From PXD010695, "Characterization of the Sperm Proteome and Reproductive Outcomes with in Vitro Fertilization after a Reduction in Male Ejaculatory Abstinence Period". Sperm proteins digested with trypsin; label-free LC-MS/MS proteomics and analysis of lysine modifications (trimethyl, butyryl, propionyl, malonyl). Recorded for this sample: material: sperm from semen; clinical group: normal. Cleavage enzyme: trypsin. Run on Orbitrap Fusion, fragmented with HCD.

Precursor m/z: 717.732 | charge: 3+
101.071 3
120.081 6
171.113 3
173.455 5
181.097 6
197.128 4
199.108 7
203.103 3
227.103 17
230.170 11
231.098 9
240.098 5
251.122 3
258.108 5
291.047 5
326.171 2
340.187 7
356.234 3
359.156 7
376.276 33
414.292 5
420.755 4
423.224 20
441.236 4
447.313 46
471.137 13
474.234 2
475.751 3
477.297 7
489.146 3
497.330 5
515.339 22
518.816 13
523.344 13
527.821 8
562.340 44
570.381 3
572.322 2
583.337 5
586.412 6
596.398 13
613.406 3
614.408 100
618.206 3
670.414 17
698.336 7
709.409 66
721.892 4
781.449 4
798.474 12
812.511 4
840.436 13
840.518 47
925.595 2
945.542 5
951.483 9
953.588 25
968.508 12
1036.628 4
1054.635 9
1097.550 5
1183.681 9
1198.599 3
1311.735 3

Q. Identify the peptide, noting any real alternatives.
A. (tmt)-ALTVPELTQ(deam)QMFDAK(tmt) [0.99]

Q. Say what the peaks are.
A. y1 = 376.276, y2 = 447.313, y3 = 562.340, y4 = 709.409, y6 = 968.508, y7 = 1097.550, y8 = 1198.599, b2 = 414.292, b3 = 515.339, b4 = 614.408, b7 = 953.588, b8 = 1054.635, b9 = 1183.681, b10 = 1311.735, y6-NH3 = 951.483, y6-H2O²⁺ = 475.751, b3-H2O = 497.330, b4-H2O = 596.398, b8-H2O = 1036.628, a4 = 586.412, a7 = 925.595, internal VP = 197.128, internal PE-CO = 199.108, internal TQ(deam)-CO = 203.103, internal PE = 227.103, internal TQ(deam) = 231.098, internal Q(deam)Q = 258.108, internal VPE = 326.171, internal PEL = 340.187, internal TQ(deam)Q = 359.156, internal PELT = 441.236, internal PELTQ(deam)Q = 698.336, imm(Q) = 101.071, imm(F) = 120.081, cleaved tag = 230.170

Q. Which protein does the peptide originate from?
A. Tubulin beta-3 chain (TUBB3, Q13509), residues 283 to 297 (shared; other genes: 2).

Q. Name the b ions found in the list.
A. b2, b3, b4, b7, b8, b9 and b10.

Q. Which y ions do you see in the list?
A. y1, y2, y3, y4, y6, y7 and y8.